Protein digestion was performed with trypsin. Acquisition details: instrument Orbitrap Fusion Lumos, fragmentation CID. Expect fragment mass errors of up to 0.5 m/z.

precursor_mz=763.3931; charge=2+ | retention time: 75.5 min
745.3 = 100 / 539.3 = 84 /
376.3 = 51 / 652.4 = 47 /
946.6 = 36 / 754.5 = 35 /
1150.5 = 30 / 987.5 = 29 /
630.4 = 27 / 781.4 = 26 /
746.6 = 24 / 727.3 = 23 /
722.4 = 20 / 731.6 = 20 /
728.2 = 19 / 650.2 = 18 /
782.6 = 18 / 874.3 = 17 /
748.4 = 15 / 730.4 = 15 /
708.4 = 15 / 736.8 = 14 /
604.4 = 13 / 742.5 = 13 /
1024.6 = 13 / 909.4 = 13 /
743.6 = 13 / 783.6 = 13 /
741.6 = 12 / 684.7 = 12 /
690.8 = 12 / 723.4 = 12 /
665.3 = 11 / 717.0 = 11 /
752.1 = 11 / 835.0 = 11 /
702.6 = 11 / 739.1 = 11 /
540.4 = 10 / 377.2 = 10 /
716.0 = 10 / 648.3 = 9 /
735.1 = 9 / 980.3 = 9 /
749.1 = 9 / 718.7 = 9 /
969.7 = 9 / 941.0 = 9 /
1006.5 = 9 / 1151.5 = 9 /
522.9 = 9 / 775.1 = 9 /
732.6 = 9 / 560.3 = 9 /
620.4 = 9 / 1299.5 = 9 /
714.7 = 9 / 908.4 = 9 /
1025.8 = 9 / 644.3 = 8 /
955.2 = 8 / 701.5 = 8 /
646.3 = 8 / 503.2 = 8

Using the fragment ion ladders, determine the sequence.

Neutral precursor mass: 1524.772 Da, from m/z 763.3931 at charge 2+.

y series, C-terminal end first, starting from the mass of water plus a proton (19.018):
y1 376.3: +357.3 = K(+229.16)
y2 539.3: +163.0 = Y
y3 652.4: +113.1 = L/I
y4 781.4: +129.0 = E
y5 909.4: +128.0 = Q
y6 1024.6: +115.2 = D
y8 1299.5: +274.9 = a mass that would fit C(+57.02) + D, or F + Q, or M(+15.99) + Q
Spacing between the final y ion and MH+: 226.3 = a mass that would fit E + P, or L/I + L/I

We read the b series from the N-terminus, starting from a proton (1.007):
b(n) 745.3: +744.3 = a gap, not read here
b(n) 874.3: +129.0 = E
b(n) 987.5: +113.2 = L/I
b(n) 1150.5: +163.0 = Y
MH+ less water exceeds the last b ion by 357.3, corresponding to K(+229.16)

Together the steps give <226.3><274.9>DQELYK[+229.1629], with each open stretch written as its mass. L is written for L/I.

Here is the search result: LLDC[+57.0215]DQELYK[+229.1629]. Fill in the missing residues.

226.3 = LL (calculated 226.168)
274.9 = DC[+57.0215] (calculated 275.058)
Calculated mass 1524.770 Da; observed 1524.772 Da.

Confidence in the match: 0.99
Peaks accounted for: 376.3 -> y1 | 539.3 -> y2 | 652.4 -> y3 | 781.4 -> y4 | 909.4 -> y5 | 1024.6 -> y6 | 1299.5 -> y8 | 745.3 -> b6 | 874.3 -> b7 | 987.5 -> b8 | 1150.5 -> b9 | 1006.5 -> y6-H2O | 727.3 -> b6-H2O | 754.5 -> prec-H2O(2+) | 377.2 -> y1 13C | 540.4 -> y2 13C | 1151.5 -> b9 13C